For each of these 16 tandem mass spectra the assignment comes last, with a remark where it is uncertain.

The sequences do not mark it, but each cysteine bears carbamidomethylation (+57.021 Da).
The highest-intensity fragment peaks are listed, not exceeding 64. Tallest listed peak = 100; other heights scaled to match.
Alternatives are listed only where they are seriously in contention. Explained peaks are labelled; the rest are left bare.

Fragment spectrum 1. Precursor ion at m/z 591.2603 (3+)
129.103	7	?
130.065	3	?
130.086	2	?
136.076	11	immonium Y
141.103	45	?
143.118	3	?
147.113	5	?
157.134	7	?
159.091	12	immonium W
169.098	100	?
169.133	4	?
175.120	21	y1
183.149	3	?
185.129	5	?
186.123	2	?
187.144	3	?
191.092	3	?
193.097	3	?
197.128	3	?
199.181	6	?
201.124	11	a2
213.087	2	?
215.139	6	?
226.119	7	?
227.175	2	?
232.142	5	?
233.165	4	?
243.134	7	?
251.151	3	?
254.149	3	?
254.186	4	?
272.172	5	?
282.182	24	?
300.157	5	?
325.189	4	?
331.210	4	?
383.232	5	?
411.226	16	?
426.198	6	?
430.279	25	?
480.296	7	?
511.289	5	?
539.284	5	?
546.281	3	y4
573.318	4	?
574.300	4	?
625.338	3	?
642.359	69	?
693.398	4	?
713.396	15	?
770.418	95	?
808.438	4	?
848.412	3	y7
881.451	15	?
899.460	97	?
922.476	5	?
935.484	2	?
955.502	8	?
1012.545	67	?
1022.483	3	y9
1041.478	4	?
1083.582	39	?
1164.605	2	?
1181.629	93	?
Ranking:
1) DLWGYDSSSNTAYHR [0.90]
Molecular formula: C77H106N22O27
Precursor mass error: -0.4 ppm
Observed mass: 1770.759 Da

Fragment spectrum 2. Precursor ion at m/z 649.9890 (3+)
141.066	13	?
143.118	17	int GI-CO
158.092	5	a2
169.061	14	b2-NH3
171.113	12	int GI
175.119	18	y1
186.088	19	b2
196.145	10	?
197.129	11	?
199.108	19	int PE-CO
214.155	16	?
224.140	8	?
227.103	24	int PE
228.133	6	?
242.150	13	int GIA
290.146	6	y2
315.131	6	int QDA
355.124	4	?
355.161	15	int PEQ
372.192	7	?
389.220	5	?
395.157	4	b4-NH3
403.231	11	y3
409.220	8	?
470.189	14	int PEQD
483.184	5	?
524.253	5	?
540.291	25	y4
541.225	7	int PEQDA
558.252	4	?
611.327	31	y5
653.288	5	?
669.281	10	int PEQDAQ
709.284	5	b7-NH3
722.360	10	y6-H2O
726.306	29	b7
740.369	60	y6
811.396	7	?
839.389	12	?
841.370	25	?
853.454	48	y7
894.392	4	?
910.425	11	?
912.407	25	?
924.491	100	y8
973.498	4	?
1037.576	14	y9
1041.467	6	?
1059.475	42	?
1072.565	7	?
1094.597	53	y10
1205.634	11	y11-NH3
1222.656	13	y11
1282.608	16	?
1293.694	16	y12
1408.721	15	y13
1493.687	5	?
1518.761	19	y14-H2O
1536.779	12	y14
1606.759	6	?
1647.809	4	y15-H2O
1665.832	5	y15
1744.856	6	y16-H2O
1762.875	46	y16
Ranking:
1) ANPEQDAQGIAIEAHLDR [0.99]
Molecular formula: C81H130N26O30
Precursor mass error: +0.3 ppm
Observed mass: 1946.945 Da

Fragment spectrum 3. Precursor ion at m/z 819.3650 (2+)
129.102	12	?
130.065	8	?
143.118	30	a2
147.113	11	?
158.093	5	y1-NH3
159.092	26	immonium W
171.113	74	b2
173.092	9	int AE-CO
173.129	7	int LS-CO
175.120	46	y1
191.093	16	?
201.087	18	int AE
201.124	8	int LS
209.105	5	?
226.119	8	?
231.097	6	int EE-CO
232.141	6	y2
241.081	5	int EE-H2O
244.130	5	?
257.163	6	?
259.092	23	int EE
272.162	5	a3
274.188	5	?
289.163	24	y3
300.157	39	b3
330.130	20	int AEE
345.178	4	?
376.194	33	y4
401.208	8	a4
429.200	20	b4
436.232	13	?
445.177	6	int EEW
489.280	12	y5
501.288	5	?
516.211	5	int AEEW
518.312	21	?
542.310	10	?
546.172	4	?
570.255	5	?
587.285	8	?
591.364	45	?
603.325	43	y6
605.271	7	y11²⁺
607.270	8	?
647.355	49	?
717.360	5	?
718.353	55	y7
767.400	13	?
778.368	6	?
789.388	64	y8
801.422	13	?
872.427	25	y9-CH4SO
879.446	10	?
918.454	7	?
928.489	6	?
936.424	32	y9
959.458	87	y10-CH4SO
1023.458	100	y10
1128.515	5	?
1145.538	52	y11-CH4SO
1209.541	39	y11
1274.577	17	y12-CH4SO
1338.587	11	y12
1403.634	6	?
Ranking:
1) VAEEWSM(+15.99)ADNLSGGR [0.99]
Molecular formula: C67H104N20O26S
Precursor mass error: +0.2 ppm
Observed mass: 1636.715 Da

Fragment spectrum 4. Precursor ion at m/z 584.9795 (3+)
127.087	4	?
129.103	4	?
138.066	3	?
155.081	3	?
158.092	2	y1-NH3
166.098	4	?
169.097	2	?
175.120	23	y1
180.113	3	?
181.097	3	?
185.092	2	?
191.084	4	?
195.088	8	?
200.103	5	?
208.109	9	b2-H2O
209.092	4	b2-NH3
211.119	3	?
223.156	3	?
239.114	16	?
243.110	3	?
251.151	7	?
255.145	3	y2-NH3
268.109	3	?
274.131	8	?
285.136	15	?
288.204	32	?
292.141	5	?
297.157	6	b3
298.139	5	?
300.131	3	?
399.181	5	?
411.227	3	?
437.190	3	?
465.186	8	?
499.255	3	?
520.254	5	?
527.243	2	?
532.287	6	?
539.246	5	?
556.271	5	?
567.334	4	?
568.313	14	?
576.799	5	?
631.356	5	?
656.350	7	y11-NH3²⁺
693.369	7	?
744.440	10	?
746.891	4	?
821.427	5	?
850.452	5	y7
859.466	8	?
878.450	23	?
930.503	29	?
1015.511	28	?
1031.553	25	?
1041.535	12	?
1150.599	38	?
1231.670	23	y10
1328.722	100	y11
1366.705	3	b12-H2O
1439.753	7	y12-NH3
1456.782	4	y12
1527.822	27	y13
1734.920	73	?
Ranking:
1) QPAQPPQRPQQQPPR [0.90]
Molecular formula: C75H121N27O22
Precursor mass error: -0.7 ppm
Observed mass: 1751.917 Da

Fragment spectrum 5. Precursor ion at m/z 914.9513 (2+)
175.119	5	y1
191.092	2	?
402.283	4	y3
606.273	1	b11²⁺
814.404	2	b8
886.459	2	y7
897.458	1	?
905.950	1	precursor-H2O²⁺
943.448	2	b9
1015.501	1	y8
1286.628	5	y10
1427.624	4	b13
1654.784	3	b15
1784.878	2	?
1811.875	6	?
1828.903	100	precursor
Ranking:
1) GVVTADRDEHMTDVKR [0.90]
Molecular formula: C74H125N25O27S
Precursor mass error: -0.9 ppm
Observed mass: 1827.888 Da

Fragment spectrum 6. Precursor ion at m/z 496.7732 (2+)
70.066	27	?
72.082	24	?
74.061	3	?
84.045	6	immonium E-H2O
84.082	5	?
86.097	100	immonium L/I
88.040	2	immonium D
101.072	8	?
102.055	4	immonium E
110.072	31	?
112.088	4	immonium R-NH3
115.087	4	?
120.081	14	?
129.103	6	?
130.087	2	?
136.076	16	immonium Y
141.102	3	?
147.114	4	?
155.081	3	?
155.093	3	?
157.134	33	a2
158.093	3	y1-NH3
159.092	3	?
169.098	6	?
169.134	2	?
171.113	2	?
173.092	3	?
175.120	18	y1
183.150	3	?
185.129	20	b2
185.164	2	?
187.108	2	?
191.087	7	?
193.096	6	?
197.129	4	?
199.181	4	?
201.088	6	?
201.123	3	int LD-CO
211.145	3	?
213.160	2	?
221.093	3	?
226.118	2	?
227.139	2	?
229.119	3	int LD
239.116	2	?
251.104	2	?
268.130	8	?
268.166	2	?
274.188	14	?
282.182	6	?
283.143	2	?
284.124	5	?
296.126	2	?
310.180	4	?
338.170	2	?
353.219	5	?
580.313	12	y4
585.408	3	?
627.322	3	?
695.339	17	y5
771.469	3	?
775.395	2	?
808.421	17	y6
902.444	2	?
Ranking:
1) ALLDYIER [0.45]
2) ALIDYLER [0.45]
Observed mass: 991.532 Da

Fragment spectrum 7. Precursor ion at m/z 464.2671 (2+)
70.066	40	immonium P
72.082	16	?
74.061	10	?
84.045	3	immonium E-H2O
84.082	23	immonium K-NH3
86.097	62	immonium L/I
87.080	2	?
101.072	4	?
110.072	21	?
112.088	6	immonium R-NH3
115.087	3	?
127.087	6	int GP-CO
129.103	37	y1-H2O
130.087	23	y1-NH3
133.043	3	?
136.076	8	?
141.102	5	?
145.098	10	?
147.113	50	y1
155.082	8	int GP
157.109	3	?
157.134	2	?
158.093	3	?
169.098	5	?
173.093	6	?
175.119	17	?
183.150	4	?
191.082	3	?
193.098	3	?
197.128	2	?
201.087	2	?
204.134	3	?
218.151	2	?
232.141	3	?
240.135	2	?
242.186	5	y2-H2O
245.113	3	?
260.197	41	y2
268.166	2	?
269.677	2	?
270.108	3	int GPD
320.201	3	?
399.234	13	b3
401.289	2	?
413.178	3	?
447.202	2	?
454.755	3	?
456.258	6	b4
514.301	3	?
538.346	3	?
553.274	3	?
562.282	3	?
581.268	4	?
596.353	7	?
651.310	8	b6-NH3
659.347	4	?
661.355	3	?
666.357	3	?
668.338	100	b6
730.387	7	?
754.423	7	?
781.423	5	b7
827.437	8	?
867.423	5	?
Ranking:
1) RIEGPDIK [0.98]
Molecular formula: C40H70N12O13
Precursor mass error: +1.2 ppm
Observed mass: 926.520 Da

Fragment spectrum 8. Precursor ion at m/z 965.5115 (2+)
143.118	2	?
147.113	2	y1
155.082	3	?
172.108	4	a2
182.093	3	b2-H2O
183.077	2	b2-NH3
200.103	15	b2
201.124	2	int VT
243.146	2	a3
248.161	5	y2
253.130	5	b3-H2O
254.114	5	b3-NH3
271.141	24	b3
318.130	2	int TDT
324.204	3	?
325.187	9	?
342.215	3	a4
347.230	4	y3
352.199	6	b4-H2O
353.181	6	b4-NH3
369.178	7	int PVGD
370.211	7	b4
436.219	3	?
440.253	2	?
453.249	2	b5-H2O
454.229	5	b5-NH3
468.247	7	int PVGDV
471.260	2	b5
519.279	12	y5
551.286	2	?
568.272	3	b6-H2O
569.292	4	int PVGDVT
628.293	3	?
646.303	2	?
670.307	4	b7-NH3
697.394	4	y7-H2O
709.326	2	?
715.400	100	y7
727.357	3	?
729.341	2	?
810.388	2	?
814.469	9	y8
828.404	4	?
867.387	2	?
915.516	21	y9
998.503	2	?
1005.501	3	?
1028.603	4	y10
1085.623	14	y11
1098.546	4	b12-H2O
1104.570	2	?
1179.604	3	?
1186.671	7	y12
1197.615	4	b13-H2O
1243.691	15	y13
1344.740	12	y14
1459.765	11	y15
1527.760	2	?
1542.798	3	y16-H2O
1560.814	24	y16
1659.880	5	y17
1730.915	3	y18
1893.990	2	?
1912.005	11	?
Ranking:
1) QAAVTDTGTGITVPVGDVTK [0.99]
Molecular formula: C82H140N22O31
Precursor mass error: +1.5 ppm
Observed mass: 1929.008 Da

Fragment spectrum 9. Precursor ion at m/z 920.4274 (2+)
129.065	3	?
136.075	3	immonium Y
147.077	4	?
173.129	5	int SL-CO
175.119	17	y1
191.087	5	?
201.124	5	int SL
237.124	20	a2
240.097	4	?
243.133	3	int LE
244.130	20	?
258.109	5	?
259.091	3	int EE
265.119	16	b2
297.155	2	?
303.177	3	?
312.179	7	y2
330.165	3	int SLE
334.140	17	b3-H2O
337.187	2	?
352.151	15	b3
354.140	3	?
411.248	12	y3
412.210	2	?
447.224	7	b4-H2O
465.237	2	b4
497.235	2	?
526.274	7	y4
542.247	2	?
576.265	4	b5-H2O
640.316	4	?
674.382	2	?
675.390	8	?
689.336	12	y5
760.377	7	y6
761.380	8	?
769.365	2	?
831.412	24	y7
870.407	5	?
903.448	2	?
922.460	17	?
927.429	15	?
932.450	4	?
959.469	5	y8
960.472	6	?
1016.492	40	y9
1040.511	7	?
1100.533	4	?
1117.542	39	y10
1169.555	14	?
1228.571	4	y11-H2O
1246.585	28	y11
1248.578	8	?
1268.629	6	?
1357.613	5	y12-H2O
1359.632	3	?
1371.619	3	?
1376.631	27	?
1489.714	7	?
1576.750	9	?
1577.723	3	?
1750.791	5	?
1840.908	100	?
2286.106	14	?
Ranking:
1) TYSLEETGQAAYDVHR [0.99]
Molecular formula: C79H118N22O29
Precursor mass error: -1.8 ppm
Observed mass: 1838.840 Da

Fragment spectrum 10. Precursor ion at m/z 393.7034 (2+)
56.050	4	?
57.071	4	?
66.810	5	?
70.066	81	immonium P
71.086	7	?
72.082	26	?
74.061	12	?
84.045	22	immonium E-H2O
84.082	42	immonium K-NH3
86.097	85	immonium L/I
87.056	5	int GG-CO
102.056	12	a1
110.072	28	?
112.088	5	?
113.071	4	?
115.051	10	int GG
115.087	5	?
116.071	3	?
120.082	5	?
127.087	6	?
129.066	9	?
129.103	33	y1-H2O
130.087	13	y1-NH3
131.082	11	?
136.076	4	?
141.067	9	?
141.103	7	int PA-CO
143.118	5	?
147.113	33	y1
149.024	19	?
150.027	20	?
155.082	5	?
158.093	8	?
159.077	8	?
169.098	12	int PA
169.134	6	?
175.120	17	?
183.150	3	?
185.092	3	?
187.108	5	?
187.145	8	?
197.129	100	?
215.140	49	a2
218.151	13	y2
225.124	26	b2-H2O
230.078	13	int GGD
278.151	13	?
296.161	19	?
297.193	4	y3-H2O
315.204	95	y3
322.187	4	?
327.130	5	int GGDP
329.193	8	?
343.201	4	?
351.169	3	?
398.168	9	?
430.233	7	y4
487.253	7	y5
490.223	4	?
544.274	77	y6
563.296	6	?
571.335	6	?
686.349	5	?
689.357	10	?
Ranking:
1) ELGGDPAK [0.99]
Molecular formula: C33H55N9O13
Precursor mass error: +0.4 ppm
Observed mass: 785.392 Da

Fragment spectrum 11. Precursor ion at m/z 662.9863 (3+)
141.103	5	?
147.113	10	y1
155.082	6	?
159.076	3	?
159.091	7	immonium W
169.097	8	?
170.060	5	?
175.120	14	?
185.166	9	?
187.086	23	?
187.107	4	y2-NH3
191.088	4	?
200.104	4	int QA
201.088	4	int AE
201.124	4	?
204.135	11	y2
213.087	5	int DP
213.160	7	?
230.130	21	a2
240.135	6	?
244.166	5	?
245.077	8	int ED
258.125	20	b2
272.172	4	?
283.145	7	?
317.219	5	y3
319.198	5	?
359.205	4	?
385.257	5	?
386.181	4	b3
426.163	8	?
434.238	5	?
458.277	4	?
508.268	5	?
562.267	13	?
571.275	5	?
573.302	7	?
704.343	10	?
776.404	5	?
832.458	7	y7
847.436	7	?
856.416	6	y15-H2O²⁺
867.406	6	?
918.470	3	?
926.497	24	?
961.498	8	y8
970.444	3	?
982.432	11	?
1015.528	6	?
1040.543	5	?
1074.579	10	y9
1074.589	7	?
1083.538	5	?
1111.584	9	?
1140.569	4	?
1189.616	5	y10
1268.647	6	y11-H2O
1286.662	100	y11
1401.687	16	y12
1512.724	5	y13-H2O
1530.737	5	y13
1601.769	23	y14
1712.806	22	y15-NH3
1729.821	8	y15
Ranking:
1) AWQAEDPDLETREELGK [0.98]
Molecular formula: C85H131N23O32
Precursor mass error: +2.0 ppm
Observed mass: 1985.937 Da

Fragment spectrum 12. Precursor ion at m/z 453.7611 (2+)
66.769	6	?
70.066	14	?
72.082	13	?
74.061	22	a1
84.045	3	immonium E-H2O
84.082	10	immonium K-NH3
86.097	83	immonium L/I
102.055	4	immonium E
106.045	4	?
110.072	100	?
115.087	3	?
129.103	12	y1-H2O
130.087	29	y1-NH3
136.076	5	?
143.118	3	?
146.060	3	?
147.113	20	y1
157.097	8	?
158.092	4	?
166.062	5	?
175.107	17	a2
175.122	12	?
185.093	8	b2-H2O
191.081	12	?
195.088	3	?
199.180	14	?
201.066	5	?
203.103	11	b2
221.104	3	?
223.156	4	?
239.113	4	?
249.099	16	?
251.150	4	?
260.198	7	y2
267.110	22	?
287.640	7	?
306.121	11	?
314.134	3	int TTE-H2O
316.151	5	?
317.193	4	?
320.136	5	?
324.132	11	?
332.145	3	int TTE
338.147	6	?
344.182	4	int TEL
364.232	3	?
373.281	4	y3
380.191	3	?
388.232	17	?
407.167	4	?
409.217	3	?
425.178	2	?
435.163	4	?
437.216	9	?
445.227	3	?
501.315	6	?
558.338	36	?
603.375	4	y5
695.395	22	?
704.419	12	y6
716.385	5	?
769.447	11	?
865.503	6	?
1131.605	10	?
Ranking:
1) TTTTELLK [0.99]
Molecular formula: C39H71N9O15
Precursor mass error: +0.8 ppm
Observed mass: 905.508 Da

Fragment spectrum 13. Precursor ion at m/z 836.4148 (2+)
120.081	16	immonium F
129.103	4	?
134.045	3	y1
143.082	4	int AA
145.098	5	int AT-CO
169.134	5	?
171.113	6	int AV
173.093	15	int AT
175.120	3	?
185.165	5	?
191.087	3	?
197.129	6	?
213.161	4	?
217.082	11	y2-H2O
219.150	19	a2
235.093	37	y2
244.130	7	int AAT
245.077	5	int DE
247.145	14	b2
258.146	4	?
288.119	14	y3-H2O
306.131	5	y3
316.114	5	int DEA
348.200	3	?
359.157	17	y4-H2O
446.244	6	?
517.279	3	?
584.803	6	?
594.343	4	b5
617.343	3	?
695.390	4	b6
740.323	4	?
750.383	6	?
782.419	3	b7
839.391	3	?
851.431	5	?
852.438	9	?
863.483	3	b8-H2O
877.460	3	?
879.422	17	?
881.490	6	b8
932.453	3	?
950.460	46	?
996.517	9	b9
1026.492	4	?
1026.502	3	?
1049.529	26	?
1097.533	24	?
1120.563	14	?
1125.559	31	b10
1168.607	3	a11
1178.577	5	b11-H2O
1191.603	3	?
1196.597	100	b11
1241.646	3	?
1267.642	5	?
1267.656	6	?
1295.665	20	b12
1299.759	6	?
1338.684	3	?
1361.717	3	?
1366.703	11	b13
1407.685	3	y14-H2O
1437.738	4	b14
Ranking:
1) VFPIHTSVDEAVAATD [0.99]
Molecular formula: C74H114N18O26
Precursor mass error: -0.1 ppm
Observed mass: 1670.815 Da

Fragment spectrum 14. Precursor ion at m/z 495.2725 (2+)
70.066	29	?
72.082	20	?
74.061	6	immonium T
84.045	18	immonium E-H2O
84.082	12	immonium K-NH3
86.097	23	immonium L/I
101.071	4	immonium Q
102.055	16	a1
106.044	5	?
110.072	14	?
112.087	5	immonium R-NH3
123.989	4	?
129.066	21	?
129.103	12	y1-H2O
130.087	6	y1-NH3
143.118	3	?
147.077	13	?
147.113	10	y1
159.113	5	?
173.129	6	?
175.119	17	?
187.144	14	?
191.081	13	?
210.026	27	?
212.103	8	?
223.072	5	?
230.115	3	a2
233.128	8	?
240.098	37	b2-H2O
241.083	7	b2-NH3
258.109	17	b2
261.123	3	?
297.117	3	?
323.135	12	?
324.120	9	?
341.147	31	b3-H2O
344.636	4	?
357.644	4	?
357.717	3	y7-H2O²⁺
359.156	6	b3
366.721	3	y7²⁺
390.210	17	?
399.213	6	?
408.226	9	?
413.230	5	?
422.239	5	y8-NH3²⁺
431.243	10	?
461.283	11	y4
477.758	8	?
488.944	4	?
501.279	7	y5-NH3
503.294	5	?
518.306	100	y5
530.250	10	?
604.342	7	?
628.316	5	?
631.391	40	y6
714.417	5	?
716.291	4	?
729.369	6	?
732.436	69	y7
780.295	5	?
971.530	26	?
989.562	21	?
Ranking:
1) EQTLGGTRK [0.99]
Molecular formula: C40H72N14O15
Precursor mass error: +0.3 ppm
Observed mass: 988.530 Da

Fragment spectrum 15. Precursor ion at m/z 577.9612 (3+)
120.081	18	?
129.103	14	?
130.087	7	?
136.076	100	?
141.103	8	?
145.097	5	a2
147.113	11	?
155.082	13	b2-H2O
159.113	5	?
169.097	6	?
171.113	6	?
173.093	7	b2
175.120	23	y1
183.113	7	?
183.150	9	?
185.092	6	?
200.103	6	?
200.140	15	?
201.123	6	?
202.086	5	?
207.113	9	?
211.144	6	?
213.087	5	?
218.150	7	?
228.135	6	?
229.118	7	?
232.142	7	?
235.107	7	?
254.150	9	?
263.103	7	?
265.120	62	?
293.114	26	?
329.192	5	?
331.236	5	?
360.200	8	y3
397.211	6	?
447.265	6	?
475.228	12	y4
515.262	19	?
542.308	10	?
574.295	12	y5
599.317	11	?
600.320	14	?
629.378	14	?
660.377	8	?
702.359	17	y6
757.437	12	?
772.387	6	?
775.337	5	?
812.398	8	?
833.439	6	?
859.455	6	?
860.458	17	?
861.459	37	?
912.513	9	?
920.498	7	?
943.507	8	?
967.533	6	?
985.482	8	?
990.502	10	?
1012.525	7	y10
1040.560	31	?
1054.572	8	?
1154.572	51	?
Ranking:
1) ATITTTMGPGVQVDANR [0.90]
Molecular formula: C71H122N22O26S
Precursor mass error: -0.2 ppm
Observed mass: 1730.862 Da

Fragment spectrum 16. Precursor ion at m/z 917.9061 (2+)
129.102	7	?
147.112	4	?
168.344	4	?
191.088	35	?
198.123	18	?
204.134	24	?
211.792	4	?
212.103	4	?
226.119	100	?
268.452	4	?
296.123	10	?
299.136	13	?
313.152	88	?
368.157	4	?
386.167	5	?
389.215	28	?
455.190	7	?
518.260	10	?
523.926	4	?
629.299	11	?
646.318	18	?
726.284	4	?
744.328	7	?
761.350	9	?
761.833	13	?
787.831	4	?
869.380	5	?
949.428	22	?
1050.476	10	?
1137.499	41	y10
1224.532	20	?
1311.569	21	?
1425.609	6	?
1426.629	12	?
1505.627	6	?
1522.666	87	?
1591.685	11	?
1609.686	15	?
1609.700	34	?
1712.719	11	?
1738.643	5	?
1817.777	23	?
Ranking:
1) GQDPAQTVVCVM(+15.99)DADGR [0.60]
2) something unlisted [0.40]
Observed mass: 1833.798 Da

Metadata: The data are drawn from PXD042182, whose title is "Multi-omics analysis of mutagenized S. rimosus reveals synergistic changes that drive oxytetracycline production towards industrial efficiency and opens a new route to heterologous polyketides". The biological material was derived from Streptomyces rimosus subsp. rimosus. Digested with trypsin. Instrument of acquisition: Q Exactive HF. Fragments with a clear isotope pattern were recalculated as singly charged ions.